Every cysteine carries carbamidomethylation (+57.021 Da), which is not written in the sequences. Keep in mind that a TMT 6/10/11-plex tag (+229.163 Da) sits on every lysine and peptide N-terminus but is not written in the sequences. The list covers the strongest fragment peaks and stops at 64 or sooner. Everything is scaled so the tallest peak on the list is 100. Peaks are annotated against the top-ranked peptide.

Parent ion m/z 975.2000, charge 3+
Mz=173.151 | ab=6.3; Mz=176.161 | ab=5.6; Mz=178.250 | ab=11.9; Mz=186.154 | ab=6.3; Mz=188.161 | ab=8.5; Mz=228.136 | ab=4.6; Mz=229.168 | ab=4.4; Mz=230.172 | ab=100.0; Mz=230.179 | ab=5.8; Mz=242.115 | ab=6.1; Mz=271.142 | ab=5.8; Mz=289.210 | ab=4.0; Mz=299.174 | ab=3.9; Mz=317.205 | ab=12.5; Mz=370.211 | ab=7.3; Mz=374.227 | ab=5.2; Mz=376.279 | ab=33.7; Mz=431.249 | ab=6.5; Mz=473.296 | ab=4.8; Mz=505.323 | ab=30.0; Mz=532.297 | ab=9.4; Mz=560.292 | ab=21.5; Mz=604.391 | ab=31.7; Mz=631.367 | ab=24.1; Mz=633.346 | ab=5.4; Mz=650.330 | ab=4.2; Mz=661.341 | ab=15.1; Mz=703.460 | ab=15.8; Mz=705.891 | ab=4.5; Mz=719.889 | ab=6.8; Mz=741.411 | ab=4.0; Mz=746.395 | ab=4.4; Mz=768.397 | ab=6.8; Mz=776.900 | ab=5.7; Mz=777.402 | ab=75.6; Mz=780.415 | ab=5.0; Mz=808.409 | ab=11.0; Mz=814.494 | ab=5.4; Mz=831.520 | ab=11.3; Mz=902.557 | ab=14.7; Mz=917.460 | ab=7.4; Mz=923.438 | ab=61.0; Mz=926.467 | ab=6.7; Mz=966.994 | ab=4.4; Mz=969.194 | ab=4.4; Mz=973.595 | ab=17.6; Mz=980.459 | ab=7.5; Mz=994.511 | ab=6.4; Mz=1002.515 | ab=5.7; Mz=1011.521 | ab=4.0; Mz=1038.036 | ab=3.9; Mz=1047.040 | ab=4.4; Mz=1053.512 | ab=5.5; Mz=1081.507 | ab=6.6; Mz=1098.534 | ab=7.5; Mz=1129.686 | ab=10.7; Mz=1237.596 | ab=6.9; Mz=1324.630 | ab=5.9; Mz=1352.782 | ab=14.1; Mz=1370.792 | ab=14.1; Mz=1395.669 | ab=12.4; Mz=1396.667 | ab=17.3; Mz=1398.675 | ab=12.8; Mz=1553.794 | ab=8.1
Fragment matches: intact tag (230.17), b11++ (777.40), b7 (923.44), y1 (376.28), y3 (604.39), y2 (505.32), int DGTK (631.37), b4 (560.29), y7 (973.60), y4 (703.46), b5 (661.34), y6 (902.56), y11 (1370.79), y11-H2O (1352.78), b1 (317.21), y5 (831.52), b6 (808.41), y9 (1129.69), a4 (532.30), b11 (1553.79), b8 (980.46), b14-H2O++ (917.46), int VAAQ (370.21), b10++ (719.89), b11-H2O++ (768.40), b14++ (926.47), b9 (1081.51), b3 (431.25), int P[+15.9949]Q (242.12), int AAQ (271.14), b16-H2O++ (1002.52), a9 (1053.51), a5 (633.35), y5-NH3 (814.49), b2 (374.23), a6 (780.42), int KD (473.30), int QV (228.14), b15-H2O++ (966.99), prec-H2O+++ (969.19), b17++ (1047.04), a1 (289.21), b16++ (1011.52), int AQV (299.17), b17-H2O++ (1038.04)
Possible peptides:
1. SGGETFDGTKDP[+15.9949]QGVAAQVVEK (prob. 0.75)
Measured neutral mass: 2922.578 Da

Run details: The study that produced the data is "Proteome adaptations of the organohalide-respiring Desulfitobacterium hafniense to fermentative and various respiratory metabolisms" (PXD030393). The sample comes from Desulfitobacterium hafniense DCB-2. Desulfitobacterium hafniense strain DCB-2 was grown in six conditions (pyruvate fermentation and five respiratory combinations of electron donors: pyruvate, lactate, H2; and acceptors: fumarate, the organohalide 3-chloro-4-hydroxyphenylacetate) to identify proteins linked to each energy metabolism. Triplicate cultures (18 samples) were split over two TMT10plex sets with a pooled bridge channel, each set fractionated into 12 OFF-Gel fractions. Conditions of this sample: strain: DCB-2; material: cells; extract: OFF-Gel peptide fraction; fraction: 01. The peptides come from proteins digested with trypsin. Recorded with HCD fragmentation (instrument: Orbitrap Fusion Lumos).